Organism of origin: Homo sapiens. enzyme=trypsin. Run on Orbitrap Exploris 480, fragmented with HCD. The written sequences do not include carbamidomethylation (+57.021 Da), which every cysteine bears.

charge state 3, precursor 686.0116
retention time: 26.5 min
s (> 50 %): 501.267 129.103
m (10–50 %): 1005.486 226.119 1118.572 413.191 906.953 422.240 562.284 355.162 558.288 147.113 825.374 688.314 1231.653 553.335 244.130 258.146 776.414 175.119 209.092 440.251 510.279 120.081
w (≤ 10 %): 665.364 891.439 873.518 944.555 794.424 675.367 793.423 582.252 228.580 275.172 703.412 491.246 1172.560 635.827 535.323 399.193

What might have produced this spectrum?
DKTDEVHLLNDTLASEQK
Conf.: firm

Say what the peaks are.
129.10 is y1-H2O, 1005.49 is y9, 226.12 is b2-H2O, 1118.57 is y10, 413.19 is b7²⁺, 906.95 is y16²⁺, 562.28 is y5, 147.11 is y1, 825.37 is b7, 688.31 is b6, 1231.65 is y11, 244.13 is b2, 258.15 is y2-NH3, 776.41 is y7, 891.44 is y8, 675.37 is y6, 275.17 is y2, 491.25 is y4

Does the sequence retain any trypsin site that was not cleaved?
1, C-terminal to K2.

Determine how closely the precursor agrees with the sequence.
Compared with the calculated m/z (686.0113), the error amounts to +0.5 ppm.

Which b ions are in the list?
b2, b6 and b7.